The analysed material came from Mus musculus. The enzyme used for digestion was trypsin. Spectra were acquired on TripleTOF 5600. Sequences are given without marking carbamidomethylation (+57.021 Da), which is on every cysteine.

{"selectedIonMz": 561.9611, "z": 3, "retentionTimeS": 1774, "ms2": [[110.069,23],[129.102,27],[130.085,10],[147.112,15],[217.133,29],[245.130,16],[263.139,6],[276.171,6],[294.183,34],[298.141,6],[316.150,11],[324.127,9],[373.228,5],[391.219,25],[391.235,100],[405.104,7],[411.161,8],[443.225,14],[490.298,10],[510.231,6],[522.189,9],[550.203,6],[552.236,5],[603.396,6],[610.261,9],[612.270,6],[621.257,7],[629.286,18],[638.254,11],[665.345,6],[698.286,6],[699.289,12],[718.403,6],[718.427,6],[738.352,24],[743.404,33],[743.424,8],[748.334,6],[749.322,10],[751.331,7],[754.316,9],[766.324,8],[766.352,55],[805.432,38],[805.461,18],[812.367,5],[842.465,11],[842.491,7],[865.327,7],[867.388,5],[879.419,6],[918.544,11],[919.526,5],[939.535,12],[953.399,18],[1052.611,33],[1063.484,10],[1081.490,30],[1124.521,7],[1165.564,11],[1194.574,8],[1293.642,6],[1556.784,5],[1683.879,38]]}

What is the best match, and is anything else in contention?
KAQDEGHLSDIVPFK
Reliability: almost certain

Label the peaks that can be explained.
[(110.069, "Imm-H"), (129.102, "y1-H2O"), (130.085, "y1-NH3"), (147.112, "y1"), (217.133, "internal-PF-CO"), (245.130, "internal-PF"), (276.171, "y2-H2O"), (294.183, "y2"), (298.141, "internal-LSD-H2O"), (316.150, "internal-LSD"), (391.235, "y3"), (443.225, "b4"), (490.298, "y4"), (603.396, "y5"), (612.270, "b6-NH3"), (629.286, "b6"), (718.403, "y6"), (738.352, "a7"), (748.334, "b7-H2O"), (749.322, "b7-NH3"), (766.352, "b7"), (805.432, "y7"), (879.419, "b8"), (918.544, "y8"), (1063.484, "b10-H2O"), (1081.490, "b10"), (1194.574, "b11"), (1293.642, "b12"), (1683.879, "p")]

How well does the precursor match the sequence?
Since the calculated m/z is 561.9615, the error works out to -0.8 ppm.

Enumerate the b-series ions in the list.
b4, b6, b7, b8, b10, b11 and b12.

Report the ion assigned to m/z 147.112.
m/z 147.112 is y1: the last residue (K), charge 1+.

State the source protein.
Trifunctional enzyme subunit beta, mitochondrial (Hadhb, Q99JY0), residues 255 to 269.